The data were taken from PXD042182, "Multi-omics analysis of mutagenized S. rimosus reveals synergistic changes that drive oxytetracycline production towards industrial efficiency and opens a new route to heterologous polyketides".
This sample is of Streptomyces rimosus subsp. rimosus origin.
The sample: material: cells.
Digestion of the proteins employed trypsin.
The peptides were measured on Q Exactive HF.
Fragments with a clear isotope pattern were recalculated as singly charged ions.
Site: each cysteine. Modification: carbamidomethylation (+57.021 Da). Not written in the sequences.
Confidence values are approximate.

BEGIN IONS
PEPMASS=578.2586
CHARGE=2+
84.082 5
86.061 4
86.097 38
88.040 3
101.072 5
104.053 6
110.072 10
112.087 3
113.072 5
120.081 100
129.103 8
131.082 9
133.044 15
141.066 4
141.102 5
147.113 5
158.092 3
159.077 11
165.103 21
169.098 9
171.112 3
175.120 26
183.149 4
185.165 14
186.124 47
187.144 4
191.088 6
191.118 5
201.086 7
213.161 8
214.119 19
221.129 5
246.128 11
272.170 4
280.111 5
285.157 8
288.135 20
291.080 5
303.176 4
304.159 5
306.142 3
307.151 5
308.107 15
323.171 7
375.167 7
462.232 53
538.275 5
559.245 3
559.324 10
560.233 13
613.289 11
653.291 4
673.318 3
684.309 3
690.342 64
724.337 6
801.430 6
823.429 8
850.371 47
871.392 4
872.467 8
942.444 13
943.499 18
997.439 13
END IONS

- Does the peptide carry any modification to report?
  Yes. Modification list: deamidation on N6.

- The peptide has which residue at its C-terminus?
  Arginine, i.e. R.

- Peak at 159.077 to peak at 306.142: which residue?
  The residue matching the gap of 147.065 is phenylalanine (F), residue mass 147.068.

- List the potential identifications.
  GTFCIN[+0.9840]GTER (0.98)

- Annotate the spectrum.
  y1 at 175.12, y2 at 304.16, y4 at 462.23, y6 at 690.34, y7 at 850.37, y8 at 997.44, b2 at 159.08, b3 at 306.14, y1-NH3 at 158.09, y5-H2O at 559.25, y5-NH3 at 560.23, y6-NH3 at 673.32, b2-H2O at 141.07, b3-H2O at 288.14, a2 at 131.08, internal-FC-CO at 280.11, internal-FC at 308.11, Imm-L/I at 86.10, Imm-R-NH3 at 112.09, Imm-F at 120.08, Imm-C(cam) at 133.04

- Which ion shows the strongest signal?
  Peak m/z 120.081 -> Imm-F: the immonium ion of phenylalanine.